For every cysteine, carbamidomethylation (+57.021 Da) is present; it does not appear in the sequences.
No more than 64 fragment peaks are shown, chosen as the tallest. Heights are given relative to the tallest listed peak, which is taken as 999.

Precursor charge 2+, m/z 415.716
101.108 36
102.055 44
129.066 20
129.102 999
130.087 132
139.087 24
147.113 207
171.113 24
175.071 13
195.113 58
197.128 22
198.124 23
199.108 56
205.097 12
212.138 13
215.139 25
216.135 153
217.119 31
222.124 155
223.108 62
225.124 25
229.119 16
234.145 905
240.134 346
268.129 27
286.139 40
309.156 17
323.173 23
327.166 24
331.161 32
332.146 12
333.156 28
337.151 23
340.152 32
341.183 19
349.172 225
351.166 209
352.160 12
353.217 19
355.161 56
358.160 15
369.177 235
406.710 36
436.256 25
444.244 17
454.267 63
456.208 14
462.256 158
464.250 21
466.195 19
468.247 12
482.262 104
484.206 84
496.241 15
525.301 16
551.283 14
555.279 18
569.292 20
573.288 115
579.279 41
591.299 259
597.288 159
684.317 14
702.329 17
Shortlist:
* [Gln->pyro-Glu]-QKELDSK (0.99)
Chemical formula: C35H59N9O14; Share of listed intensity explained: 86%; Cleavages seen: 5 of 6; Neutral mass: 829.417 Da
Labelled peaks:
- y1, 147.113
- y2, 234.145
- y3, 349.172
- y4, 462.256
- y5, 591.299
- b2, 240.134
- b3, 369.177
- b4, 482.262
- b5, 597.288
- b6, 684.317
- y1-H2O, 129.102
- y1-NH3, 130.087
- y2-H2O, 216.135
- y2-NH3, 217.119
- y3-H2O, 331.161
- y3-NH3, 332.146
- y4-H2O, 444.244
- y5-H2O, 573.288
- b2-H2O, 222.124
- b2-NH3, 223.108
- b3-H2O, 351.166
- b4-H2O, 464.250
- b5-H2O, 579.279
- a2, 212.138
- a3, 341.183
- a4, 454.267
- a5, 569.292
- p-H2O(2+), 406.710
- int. LD, 229.119
- int. ELD-H2O, 340.152
- int. ELD, 358.160
- immonium K, 101.108
- immonium E, 102.055

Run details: The sample was digested using trypsin. Fragmentation by HCD; spectra measured on Q Exactive.